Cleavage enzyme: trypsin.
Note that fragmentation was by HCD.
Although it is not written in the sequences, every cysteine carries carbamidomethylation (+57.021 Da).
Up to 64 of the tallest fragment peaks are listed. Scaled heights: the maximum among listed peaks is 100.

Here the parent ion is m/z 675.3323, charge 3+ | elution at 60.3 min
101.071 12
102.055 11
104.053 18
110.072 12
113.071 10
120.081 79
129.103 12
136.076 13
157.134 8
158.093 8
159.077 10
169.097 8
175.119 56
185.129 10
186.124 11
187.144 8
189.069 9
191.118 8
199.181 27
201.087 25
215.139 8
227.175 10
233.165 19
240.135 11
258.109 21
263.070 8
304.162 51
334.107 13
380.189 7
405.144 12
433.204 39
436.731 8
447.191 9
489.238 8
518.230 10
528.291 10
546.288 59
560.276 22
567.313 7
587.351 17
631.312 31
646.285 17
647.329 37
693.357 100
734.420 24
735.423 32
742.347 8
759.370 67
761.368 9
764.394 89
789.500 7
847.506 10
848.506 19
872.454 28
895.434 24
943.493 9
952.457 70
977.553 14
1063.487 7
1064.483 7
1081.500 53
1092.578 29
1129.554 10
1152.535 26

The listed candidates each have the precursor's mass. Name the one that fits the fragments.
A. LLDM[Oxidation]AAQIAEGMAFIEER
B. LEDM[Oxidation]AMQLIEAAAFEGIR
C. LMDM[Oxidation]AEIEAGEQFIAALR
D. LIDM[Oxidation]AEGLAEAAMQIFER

The answer is LLDM[Oxidation]AAQIAEGMAFIEER, option A.

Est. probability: 99%
Interpreted peaks: {"Imm-Q": 101.071, "Imm-E": 102.055, "Imm-M": 104.053, "Imm-F": 120.081, "internal-IA-CO": 157.134, "y1-NH3+": 158.093, "y1+": 175.119, "internal-IA": 185.129, "internal-GM": 189.069, "a2+": 199.181, "internal-AE": 201.087, "b2+": 227.175, "internal-AEG": 258.109, "internal-DM[Oxidation]": 263.070, "y2+": 304.162, "internal-DM[Oxidation]A": 334.107, "internal-DM[Oxidation]AA": 405.144, "y3+": 433.204, "internal-LDM[Oxidation]A": 447.191, "b4+": 489.238, "y4+": 546.288, "b5+": 560.276, "b6-CH4SO+": 567.313, "b6+": 631.312, "y5+": 693.357, "b7-NH3+": 742.347, "b7+": 759.370, "y6+": 764.394, "b8+": 872.454, "y7+": 895.434, "b9+": 943.493, "y8+": 952.457, "y9-H2O+": 1063.487, "y9-H2O+ 13C": 1064.483, "y9+": 1081.500, "b11+": 1129.554, "y10+": 1152.535}